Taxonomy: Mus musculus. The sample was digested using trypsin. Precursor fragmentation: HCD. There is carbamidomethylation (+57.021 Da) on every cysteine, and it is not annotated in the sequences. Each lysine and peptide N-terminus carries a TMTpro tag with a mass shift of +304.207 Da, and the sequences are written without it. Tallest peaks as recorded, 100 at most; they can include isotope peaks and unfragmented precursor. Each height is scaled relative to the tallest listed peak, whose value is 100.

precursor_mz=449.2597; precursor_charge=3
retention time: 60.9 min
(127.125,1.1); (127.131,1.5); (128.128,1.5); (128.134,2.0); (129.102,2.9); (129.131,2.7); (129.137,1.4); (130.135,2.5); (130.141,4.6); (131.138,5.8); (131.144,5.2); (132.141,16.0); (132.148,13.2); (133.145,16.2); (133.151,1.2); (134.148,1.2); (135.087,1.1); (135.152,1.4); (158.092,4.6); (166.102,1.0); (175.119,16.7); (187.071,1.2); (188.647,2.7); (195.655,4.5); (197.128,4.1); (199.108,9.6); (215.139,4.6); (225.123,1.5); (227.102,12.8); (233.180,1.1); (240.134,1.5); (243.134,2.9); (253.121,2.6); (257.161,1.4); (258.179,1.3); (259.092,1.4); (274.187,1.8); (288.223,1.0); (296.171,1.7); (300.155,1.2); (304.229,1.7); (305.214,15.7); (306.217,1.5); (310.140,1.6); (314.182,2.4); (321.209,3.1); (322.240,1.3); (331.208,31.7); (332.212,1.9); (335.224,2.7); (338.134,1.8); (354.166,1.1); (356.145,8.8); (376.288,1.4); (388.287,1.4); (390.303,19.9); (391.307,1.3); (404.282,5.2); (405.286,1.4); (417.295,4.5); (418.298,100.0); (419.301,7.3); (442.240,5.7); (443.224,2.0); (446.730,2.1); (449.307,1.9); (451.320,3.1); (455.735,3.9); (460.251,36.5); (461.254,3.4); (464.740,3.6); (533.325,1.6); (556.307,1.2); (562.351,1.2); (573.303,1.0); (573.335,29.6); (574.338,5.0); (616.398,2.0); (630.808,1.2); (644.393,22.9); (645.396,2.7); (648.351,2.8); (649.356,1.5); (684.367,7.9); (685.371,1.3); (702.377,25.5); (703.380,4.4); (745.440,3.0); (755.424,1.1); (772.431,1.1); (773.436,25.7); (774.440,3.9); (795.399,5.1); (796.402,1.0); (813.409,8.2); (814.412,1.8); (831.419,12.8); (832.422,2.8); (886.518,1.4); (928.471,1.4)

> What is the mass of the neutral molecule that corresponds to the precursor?
Computed: 1344.757 Da. Method: (m/z − 1.00728) × 3.

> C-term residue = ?
Arginine (R).

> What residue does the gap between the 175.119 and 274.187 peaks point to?
Delta = 99.068; match: valine (V) (residue mass 99.068).

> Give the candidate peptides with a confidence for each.
IPEELEGVR
Probability correct: 0.99

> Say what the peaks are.
ion	m/z
tag reporter	127.125
tag reporter	127.131
tag reporter	128.128
tag reporter	128.134
tag reporter	129.131
tag reporter	129.137
tag reporter	130.135
tag reporter	130.141
tag reporter	131.138
tag reporter	131.144
tag reporter	132.141
tag reporter	132.148
tag reporter	133.145
tag reporter	133.151
tag reporter	134.148
tag reporter	135.152
y1-NH3	158.092
y1	175.119
EG internal	187.071
PE-CO internal	199.108
EL-CO internal	215.139
EL-H2O internal	225.123
PE internal	227.102
EL internal	243.134
y2-NH3	257.161
EE internal	259.092
y2	274.187
LEG internal	300.155
intact tag	305.214
intact tag isotope	306.217
y3-NH3	314.182
y3	331.208
y3 isotope	332.212
PEE-H2O internal	338.134
PEE internal	356.145
a1	390.303
a1 isotope	391.307
b1	418.298
b1 isotope	419.301
y4-H2O	442.240
y4-NH3	443.224
y8-H2O++	455.735
y4	460.251
y4 isotope	461.254
y8++	464.740
y5-NH3	556.307
y5	573.335
y5 isotope	574.338
a3	616.398
b3	644.393
b3 isotope	645.396
y6-H2O	684.367
y6-H2O isotope	685.371
y6	702.377
y6 isotope	703.380
a4	745.440
b4-H2O	755.424
b4	773.436
b4 isotope	774.440
y7-H2O	813.409
y7-H2O isotope	814.412
y7	831.419
y7 isotope	832.422
b5	886.518
y8	928.471